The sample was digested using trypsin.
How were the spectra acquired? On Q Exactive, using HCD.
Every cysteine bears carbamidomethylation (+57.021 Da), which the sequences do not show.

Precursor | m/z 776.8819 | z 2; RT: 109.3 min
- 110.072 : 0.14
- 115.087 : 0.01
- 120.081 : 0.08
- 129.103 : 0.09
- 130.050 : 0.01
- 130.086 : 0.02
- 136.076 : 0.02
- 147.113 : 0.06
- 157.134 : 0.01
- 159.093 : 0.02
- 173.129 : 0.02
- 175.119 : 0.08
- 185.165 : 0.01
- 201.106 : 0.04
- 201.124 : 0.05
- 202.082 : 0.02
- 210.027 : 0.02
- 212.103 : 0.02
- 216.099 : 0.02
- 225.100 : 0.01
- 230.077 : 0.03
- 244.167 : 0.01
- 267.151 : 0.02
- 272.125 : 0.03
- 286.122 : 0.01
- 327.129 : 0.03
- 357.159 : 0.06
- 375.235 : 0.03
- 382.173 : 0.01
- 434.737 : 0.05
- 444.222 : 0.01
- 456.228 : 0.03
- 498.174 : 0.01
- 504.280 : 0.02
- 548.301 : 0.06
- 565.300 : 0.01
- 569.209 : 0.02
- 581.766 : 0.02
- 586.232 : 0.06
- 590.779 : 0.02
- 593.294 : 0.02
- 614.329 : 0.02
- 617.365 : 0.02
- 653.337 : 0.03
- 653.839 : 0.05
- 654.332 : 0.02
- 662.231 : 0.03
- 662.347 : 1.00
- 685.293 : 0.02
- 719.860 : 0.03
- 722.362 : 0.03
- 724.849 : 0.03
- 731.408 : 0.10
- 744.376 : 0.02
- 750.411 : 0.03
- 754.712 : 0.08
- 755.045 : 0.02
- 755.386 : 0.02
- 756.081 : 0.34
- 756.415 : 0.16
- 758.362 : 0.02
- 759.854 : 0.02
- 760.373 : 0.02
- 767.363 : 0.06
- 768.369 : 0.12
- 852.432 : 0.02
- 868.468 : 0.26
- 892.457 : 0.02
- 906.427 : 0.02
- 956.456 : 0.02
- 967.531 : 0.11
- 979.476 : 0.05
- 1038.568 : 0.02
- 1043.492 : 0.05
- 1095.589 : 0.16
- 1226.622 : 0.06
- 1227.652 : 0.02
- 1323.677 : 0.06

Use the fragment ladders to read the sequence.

The neutral mass of the precursor (m/z 776.8819, 2+) is 1551.749 Da.

y ions in order from the C-terminus, measured from water plus a proton (19.018):
y1 175.119: +156.101 = R
y3 375.235: +200.116 = maybe L/I + S, or T + V; order not shown
y4 504.280: +129.045 = E
y5 617.365: +113.085 = L/I
y6 731.408: +114.043 = N
y7 868.468: +137.060 = H
y8 967.531: +99.063 = V
y9 1038.568: +71.037 = A
y10 1095.589: +57.021 = G
y11 1226.622: +131.033 = M
y12 1323.677: +97.055 = P
The last y ion falls 229.08 short of MH+, which corresponds to maybe D + N; order not shown

Stepping through the b ions from the N-terminus, beginning from a proton (1.007):
b2 230.077: +229.070 = maybe D + N; order not shown
b3 327.129: +97.052 = P
b? 586.232: +259.103 = maybe C(+57.02) + V, or M + Q; order not shown
b? 685.293: +99.061 = V

From these steps alone: (229.070 Da)PMGAVHNLE(200.116 Da)R. L is written for L/I.

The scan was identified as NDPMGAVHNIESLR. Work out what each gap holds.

229.070: ND, 229.070 by calculation
200.116: SL, 200.116 by calculation
Calculated mass 1551.746 Da; observed 1551.749 Da.

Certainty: confident, 99%
Annotated peaks: 175.119 -> y1, 375.235 -> y3, 504.280 -> y4, 617.365 -> y5, 731.408 -> y6, 868.468 -> y7, 434.737 -> y7²⁺, 967.531 -> y8, 1038.568 -> y9, 1095.589 -> y10, 548.301 -> y10²⁺, 1226.622 -> y11, 1323.677 -> y12, 662.347 -> y12²⁺, 719.860 -> y13²⁺, 230.077 -> b2, 327.129 -> b3, 586.232 -> b6, 685.293 -> b7, 653.337 -> y12-H2O²⁺, 653.839 -> y12-NH3²⁺, 498.174 -> b5-NH3, 569.209 -> b6-NH3, 202.082 -> a2, 768.369 -> p-NH3²⁺, 173.129 -> int SL-CO, 201.124 -> int SL, 286.122 -> int PMG, 357.159 -> int PMGA, 456.228 -> int PMGAV, 110.072 -> imm. H